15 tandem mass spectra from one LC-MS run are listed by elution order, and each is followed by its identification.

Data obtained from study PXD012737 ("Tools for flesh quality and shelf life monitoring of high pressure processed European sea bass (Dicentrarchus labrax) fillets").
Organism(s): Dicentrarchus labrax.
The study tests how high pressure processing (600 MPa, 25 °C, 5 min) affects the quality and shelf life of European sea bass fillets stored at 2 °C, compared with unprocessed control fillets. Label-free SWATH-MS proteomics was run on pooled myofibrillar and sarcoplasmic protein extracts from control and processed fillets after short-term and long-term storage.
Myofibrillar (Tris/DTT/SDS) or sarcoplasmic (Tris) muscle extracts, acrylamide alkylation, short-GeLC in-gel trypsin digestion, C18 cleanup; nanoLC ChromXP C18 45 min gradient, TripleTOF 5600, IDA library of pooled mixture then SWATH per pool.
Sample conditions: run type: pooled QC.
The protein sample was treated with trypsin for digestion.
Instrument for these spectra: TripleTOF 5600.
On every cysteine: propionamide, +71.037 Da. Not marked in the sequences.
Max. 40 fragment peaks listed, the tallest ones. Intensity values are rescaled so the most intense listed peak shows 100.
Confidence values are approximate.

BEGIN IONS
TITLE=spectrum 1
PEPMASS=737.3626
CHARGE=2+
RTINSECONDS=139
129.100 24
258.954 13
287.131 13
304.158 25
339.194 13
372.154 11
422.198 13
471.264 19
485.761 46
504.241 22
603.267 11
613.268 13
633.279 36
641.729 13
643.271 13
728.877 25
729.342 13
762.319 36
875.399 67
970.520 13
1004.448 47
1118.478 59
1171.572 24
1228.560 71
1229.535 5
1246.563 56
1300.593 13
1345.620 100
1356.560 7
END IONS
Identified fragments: 287.131 = y(2)-NH3; 304.158 = y(2); 339.194 = b(3)-NH3; 504.241 = y(4); 633.279 = y(5); 762.319 = y(6); 875.399 = y(7); 1004.448 = y(8); 1118.478 = y(9); 1228.560 = y(10)-H2O; 1229.535 = y(10)-NH3; 1246.563 = y(10); 1345.620 = y(11)
Plausible peptides: {"KVQNELEEAEER": "99%"}

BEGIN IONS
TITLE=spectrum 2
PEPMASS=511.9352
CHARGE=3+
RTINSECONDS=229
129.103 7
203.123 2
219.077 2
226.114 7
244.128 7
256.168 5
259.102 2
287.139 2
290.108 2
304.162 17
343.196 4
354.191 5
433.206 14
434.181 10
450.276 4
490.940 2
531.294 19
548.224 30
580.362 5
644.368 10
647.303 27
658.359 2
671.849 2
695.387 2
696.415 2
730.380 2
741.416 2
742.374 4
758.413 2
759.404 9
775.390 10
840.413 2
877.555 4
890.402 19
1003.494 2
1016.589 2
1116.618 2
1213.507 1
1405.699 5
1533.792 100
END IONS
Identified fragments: 219.077 = int M(+15.99)A; 244.128 = int DK; 287.139 = y(2)-NH3; 304.162 = y(2); 343.196 = int DKV; 433.206 = y(3); 531.294 = b(5); 548.224 = y(4); 644.368 = b(6); 647.303 = y(5); 742.374 = b(7)-NH3; 759.404 = b(7); 775.390 = y(6); 1003.494 = y(8); 1405.699 = y(12); 1533.792 = precursor
Plausible peptides: {"KM(+15.99)AALIDKVDEER": "99%"}

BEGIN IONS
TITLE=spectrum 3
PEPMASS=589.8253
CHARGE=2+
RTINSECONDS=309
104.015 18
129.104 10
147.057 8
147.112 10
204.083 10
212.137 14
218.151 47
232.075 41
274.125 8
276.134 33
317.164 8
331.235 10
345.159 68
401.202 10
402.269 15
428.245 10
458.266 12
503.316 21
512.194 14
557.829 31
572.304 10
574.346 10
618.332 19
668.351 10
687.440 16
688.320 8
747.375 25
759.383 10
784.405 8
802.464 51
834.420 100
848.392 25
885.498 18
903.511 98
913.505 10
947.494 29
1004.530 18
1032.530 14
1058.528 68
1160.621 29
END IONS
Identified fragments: 147.112 = y(1); 212.137 = b(2)-CH4SO; 218.151 = y(2); 276.134 = b(2); 331.235 = y(3); 401.202 = int TDLA; 402.269 = y(4); 503.316 = y(5); 574.346 = y(6); 687.440 = y(7); 802.464 = y(8); 885.498 = y(9)-H2O; 903.511 = y(9); 1032.530 = b(10)
Plausible peptides: {"M(+15.99)KTDLATALAK": "99%"}

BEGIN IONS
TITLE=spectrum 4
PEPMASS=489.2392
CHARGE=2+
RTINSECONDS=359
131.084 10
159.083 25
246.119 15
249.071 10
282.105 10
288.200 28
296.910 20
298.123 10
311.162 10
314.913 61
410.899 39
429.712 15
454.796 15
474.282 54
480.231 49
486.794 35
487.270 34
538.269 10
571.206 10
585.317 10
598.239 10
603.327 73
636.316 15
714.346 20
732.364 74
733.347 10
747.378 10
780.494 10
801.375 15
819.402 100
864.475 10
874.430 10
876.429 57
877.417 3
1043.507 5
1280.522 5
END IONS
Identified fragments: 131.084 = a(2); 288.200 = y(2); 429.712 = y(7)-H2O++; 474.282 = y(3); 480.231 = precursor-H2O++; 585.317 = y(4)-H2O; 603.327 = y(4); 714.346 = y(5)-H2O; 732.364 = y(5); 801.375 = y(6)-H2O; 819.402 = y(6); 876.429 = y(7)
Plausible peptides: {"TGSEEWIR": "99%"}

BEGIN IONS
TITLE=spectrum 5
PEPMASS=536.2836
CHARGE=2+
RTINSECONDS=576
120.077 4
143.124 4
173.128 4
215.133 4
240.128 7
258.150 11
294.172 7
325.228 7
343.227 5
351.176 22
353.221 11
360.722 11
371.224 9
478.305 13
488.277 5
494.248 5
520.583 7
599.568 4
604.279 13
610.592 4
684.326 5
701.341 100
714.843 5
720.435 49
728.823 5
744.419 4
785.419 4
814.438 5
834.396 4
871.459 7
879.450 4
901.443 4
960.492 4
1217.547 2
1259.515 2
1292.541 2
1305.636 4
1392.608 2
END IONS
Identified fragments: 258.150 = b(3); 351.176 = y(6)++; 353.221 = b(4)-H2O; 371.224 = b(4); 604.279 = y(5); 684.326 = y(6)-NH3; 701.341 = y(6); 814.438 = y(7); 879.450 = b(9)-H2O; 901.443 = y(8)
Plausible peptides: {"GLSLPPACSR": "90%"}

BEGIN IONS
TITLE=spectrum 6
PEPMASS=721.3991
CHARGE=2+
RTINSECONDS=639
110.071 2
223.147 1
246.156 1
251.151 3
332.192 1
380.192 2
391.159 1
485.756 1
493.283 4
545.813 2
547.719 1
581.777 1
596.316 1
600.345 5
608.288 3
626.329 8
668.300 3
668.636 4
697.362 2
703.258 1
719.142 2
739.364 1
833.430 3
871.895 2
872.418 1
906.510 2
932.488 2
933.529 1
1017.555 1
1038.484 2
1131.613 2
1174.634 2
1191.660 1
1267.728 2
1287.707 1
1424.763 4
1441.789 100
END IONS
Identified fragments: 110.071 = imm H; 251.151 = b(2); 380.192 = b(3); 493.283 = b(4); 833.430 = y(6)-NH3; 932.488 = y(7)-NH3; 1174.634 = y(9)-NH3; 1191.660 = y(9); 1287.707 = y(10)-NH3; 1441.789 = precursor
Plausible peptides: {"HLEIVYEINRR": "90%"}

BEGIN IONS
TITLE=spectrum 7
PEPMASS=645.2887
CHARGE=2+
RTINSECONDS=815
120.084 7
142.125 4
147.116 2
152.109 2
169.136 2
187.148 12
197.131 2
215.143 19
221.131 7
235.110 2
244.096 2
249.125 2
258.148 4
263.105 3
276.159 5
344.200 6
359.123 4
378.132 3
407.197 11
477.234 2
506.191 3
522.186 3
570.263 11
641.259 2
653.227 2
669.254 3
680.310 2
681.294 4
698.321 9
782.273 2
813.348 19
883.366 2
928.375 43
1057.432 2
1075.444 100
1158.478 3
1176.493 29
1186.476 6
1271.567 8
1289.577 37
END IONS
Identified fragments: 120.084 = imm F; 187.148 = a(2); 197.131 = b(2)-H2O; 215.143 = b(2); 221.131 = int TF-CO; 235.110 = int FD-CO; 244.096 = int DQ; 249.125 = int TF; 258.148 = y(2)-H2O; 263.105 = int FD; 276.159 = y(2); 344.200 = b(3)-H2O; 359.123 = int DDQ; 378.132 = int FDD; 407.197 = y(3); 477.234 = b(4); 506.191 = int FDDQ; 522.186 = int DDQY; 570.263 = y(4); 680.310 = y(5)-H2O; 681.294 = y(5)-NH3; 698.321 = y(5); 813.348 = y(6); 928.375 = y(7); 1057.432 = y(8)-H2O; 1075.444 = y(8); 1158.478 = y(9)-H2O; 1176.493 = y(9); 1289.577 = precursor
Plausible peptides: {"LTFDDQYMEK": "99%"}

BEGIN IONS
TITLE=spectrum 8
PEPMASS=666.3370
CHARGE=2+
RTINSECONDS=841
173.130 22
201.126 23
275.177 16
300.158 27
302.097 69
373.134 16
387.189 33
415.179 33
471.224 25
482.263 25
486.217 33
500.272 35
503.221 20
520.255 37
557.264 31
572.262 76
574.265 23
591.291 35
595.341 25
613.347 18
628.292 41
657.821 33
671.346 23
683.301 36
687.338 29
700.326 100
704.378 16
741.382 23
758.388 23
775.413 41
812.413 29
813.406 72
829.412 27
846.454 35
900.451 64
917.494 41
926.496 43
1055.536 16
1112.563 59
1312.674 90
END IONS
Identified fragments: 387.189 = y(3)-H2O; 415.179 = b(4); 486.217 = b(5); 500.272 = y(9)-NH3++; 520.255 = b(10)-NH3++; 557.264 = b(6); 657.821 = precursor-NH3++; 758.388 = y(6)-NH3; 775.413 = y(6); 846.454 = y(7); 900.451 = y(8)-NH3; 917.494 = y(8)
Plausible peptides: {"EGEVAALEKEEK": "90%"}

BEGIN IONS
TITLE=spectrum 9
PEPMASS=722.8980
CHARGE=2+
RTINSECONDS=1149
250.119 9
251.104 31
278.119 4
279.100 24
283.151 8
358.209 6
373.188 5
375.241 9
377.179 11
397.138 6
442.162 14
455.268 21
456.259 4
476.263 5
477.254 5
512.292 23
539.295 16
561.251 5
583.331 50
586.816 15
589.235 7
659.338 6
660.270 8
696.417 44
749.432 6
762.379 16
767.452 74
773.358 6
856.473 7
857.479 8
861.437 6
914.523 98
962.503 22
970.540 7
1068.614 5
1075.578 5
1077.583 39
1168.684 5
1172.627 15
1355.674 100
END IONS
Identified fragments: 250.119 = a(2); 358.209 = y(4); 377.179 = b(3); 455.268 = y(5); 659.338 = b(6)-NH3; 856.473 = y(8); 1068.614 = y(10)
Plausible peptides: {"NYVVLSWKPPGGK": "90%"}

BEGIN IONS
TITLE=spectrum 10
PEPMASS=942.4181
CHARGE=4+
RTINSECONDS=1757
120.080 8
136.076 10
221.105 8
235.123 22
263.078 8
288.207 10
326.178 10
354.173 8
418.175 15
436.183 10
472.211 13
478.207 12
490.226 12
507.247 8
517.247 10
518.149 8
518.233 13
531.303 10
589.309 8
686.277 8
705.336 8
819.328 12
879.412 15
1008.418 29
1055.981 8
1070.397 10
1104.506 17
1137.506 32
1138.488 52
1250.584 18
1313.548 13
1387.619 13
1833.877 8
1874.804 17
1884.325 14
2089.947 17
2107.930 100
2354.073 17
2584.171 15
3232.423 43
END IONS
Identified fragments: 120.080 = imm F; 136.076 = imm Y; 288.207 = y(2); 418.175 = b(4)-H2O; 436.183 = b(4); 517.247 = b(5)-H2O; 518.233 = b(5)-NH3; 531.303 = y(4); 879.412 = y(6); 1070.397 = b(10); 1250.584 = y(9); 1387.619 = y(10); 2089.947 = y(17)-H2O; 2107.930 = y(17); 2354.073 = y(19); 2584.171 = y(21); 3232.423 = y(27)
Plausible peptides: {"YGNTVDM(+15.99)DSALETFVPHSSSPQHIEECCGWLR": "90%"}

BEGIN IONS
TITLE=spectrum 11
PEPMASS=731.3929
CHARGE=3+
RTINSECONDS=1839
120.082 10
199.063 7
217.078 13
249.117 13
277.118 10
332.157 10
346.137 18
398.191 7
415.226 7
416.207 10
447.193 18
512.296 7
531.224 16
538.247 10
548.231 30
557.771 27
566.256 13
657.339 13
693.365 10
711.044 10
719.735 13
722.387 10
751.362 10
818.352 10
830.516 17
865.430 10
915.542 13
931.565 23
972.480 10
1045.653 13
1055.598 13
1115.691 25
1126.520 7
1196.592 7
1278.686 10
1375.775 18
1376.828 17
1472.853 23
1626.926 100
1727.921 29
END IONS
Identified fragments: 120.082 = imm F; 217.078 = b(2); 346.137 = b(3)-H2O; 447.193 = b(4)-H2O; 548.231 = b(5)-H2O; 566.256 = b(5); 830.516 = y(7); 931.565 = y(8); 1115.691 = y(10); 1375.775 = y(12); 1472.853 = y(13); 1626.926 = y(15)
Plausible peptides: {"DTFTTPGPPYALTVVEVTKR": "90%"}

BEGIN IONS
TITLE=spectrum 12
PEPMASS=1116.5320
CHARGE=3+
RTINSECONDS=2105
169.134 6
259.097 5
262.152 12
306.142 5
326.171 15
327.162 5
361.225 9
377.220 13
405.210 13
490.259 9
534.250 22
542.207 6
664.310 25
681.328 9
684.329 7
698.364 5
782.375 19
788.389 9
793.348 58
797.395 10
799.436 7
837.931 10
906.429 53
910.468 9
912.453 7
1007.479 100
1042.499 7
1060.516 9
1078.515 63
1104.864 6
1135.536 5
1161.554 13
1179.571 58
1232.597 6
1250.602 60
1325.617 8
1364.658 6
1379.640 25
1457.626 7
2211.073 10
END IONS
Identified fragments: 262.152 = y(2); 306.142 = b(3)-H2O; 326.171 = int PVE; 361.225 = y(3); 405.210 = b(4)-H2O; 490.259 = y(4); 534.250 = b(5)-H2O; 664.310 = y(5); 681.328 = b(6)-H2O; 782.375 = b(7)-H2O; 793.348 = y(6); 797.395 = b(14)-H2O++; 906.429 = y(7); 910.468 = b(8)-H2O; 1007.479 = y(8); 1060.516 = y(9)-H2O; 1078.515 = y(9); 1135.536 = b(20)++; 1161.554 = y(10)-H2O; 1179.571 = y(10); 1232.597 = y(11)-H2O; 1250.602 = y(11); 1364.658 = b(12)-H2O; 1379.640 = y(12)
Plausible peptides: {"EPPVEFTKPLEDQTVEEEATATLECEVSR": "90%"}

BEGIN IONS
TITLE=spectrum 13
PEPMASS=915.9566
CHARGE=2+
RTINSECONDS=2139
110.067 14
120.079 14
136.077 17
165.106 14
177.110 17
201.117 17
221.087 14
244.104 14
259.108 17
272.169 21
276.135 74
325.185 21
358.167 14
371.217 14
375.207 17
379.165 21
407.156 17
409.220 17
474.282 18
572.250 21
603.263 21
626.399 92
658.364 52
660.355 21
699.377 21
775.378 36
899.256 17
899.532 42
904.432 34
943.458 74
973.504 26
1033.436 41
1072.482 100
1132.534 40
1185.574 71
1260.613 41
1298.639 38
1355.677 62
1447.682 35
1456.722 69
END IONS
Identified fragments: 120.079 = imm F; 136.077 = imm Y; 259.108 = b(2)-NH3; 276.135 = b(2); 375.207 = b(3); 409.220 = y(3); 943.458 = y(7); 1072.482 = y(8); 1185.574 = y(9); 1298.639 = y(10); 1355.677 = y(11); 1456.722 = y(12)
Plausible peptides: {"FQVTGLIEGQWYAYR": "99%"}

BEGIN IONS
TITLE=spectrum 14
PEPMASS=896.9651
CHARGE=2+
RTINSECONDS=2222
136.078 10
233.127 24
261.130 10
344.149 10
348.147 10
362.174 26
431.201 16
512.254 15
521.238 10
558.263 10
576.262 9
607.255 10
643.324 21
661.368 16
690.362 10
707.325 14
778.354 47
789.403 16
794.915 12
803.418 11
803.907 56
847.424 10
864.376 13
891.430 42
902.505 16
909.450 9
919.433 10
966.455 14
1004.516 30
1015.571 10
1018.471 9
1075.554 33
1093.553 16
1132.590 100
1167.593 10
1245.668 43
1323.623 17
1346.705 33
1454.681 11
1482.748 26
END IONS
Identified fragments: 136.078 = imm Y; 558.263 = y(4)-H2O; 661.368 = b(6); 707.325 = y(5); 778.354 = y(6); 789.403 = b(8); 794.915 = y(14)-H2O++; 803.907 = y(14)++; 847.424 = y(15)++; 891.430 = y(7); 902.505 = b(9); 1004.516 = y(8); 1015.571 = b(10); 1075.554 = y(9); 1132.590 = y(10); 1245.668 = y(11); 1346.705 = y(12)
Plausible peptides: {"VSPYTLGALIAMYEHK": "99%"}

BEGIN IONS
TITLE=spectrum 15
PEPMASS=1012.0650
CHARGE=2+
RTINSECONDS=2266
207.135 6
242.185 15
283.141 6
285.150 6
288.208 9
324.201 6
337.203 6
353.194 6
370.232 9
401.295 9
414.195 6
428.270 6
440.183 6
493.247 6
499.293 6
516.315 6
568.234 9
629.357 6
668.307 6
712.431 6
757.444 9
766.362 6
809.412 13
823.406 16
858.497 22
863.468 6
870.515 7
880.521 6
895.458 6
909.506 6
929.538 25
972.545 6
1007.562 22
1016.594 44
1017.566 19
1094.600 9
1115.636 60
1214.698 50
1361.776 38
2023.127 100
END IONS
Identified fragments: 242.185 = b(2); 288.208 = y(2); 401.295 = y(3); 440.183 = int EYF; 499.293 = b(4); 516.315 = y(4); 568.234 = int QEYF; 757.444 = y(6); 809.412 = b(6); 858.497 = y(7); 929.538 = y(8); 1007.562 = b(8); 1094.600 = b(9); 1115.636 = y(10); 1214.698 = y(11); 1361.776 = y(12); 2023.127 = precursor
Plausible peptides: {"LKQEYFVVSATLQDIIR": "99%"}